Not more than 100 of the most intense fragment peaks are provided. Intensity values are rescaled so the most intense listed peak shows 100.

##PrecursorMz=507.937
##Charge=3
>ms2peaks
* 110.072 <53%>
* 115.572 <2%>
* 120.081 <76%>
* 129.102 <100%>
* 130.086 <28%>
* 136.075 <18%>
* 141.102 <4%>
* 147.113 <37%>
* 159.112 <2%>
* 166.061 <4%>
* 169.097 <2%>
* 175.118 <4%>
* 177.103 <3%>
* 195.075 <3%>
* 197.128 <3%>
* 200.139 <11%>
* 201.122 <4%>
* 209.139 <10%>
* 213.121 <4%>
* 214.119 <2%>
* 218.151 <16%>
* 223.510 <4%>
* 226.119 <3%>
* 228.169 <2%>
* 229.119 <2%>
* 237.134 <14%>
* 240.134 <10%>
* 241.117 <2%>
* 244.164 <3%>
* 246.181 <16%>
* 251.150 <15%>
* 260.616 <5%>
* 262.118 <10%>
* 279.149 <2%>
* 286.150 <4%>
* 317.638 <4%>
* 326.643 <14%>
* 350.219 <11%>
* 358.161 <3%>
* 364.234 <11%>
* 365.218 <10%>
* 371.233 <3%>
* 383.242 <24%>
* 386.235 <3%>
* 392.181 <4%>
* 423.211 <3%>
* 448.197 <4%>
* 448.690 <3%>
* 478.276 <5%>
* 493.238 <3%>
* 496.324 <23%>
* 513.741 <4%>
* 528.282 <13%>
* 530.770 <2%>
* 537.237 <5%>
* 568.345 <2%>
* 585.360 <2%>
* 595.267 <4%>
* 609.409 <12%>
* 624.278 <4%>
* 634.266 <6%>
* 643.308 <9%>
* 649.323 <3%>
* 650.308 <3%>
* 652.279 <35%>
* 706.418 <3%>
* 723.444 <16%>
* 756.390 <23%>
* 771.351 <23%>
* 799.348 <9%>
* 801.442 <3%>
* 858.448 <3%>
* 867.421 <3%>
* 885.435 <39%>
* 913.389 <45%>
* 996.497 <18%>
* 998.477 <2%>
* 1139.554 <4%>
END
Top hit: ERHDGGFNIIHVK
Assignment confidence: 99%
Explained intensity: 70%
Bond coverage: 10 of 12
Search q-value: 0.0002
Residues whose order the peaks leave open: E1-R2, D4-G5
Annotation: imm. H (110.07), imm. F (120.08), y1-H2O+ (129.10), y1-NH3+ (130.09), y1+ (147.11), int HV-CO (209.14), y2-H2O+ (228.17), int HV (237.13), y2+ (246.18), int IH (251.15), b4-H2O++ (260.62), int FN (262.12), b2+ (286.15), b6-H2O++ (317.64), b6++ (326.64), int IHV (350.22), int IIH (364.23), y3+ (383.24), b3+ (423.21), b8-H2O++ (448.20), b8-NH3++ (448.69), int NIIH (478.28), y4+ (496.32), b9++ (513.74), b5+ (595.27), y5+ (609.41), b6-H2O+ (634.27), b6+ (652.28), y6-NH3+ (706.42), y6+ (723.44), a7+ (771.35), b7+ (799.35), b8+ (913.39), b10+ (1139.55)

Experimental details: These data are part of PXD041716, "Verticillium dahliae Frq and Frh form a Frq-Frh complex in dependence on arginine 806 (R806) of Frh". Biological source: Verticillium dahliae JR2. The sample: strain: JR2; material: mycelium; medium: simulated xylem medium; time: 2 days; extract: GFP pull-down eluate. The sample was digested using trypsin. The mass spectrometer was Q Exactive HF. Fragments with a clear isotope pattern were recalculated as singly charged ions.